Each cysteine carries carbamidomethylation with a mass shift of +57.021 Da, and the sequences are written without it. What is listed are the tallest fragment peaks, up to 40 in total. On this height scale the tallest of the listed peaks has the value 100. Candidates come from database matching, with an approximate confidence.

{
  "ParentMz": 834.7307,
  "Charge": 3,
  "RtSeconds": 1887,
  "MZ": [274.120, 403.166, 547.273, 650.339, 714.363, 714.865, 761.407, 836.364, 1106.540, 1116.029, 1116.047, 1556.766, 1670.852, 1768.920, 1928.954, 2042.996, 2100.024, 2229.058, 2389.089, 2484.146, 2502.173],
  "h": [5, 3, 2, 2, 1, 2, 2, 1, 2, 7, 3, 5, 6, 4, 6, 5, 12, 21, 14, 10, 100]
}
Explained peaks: {"547.273": "y5", "761.407": "y7 +TI", "650.339": "y13^2+", "714.363": "y14^2+ +Q", "1556.766": "y15 +E", "1768.920": "y17 +VI", "1928.954": "y18 +C", "2042.996": "y19 +N", "2100.024": "y20 +G", "2229.058": "y21 +E", "2389.089": "y22 +C", "274.120": "b2 +LC", "403.166": "b3 +E", "1106.540": "y21-NH3^2+", "2502.173": "p", "714.865": "y14^2+ M+1"}
ID: LCEGNCVIEQSGHGTVTIGSVER (prob. 0.99)
Modifications: only the fixed ones
Calculated monoisotopic mass: 2501.1639 Da
Error: +2.6 ppm
Explained intensity: 87%
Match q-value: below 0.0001
Protein match: Glutamate synthase (NADPH) small chain GltD (gltD, A0A0H3CCY2)
Observed mass: 2501.170 Da

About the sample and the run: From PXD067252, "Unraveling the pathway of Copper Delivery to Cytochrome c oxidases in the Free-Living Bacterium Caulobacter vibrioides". The analysed material came from Caulobacter vibrioides NA1000. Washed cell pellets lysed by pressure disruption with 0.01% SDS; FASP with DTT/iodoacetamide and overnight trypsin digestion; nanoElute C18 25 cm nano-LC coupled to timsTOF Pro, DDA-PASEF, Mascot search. Experimental condition: strain: NA1000; material: whole cells. enzyme=trypsin. Recorded on timsTOF Pro.